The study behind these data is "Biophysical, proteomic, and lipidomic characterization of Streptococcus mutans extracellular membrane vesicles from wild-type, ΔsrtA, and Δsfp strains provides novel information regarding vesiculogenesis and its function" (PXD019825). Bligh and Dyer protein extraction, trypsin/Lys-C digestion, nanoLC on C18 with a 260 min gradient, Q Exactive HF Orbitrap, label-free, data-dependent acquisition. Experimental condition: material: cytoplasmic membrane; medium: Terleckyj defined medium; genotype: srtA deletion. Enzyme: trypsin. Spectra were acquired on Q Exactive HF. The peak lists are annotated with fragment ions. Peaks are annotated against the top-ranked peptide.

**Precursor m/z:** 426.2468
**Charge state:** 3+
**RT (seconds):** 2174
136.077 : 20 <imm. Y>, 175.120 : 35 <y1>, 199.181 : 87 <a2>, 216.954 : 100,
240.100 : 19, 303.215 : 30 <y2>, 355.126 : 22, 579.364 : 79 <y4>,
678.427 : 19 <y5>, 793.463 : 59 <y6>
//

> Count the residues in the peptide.
Its length is 10 residues.

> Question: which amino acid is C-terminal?
Arginine (R)

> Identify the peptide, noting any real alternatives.
LIEQDVYIKR
How sure: 99%
Lower-ranked matches: n/a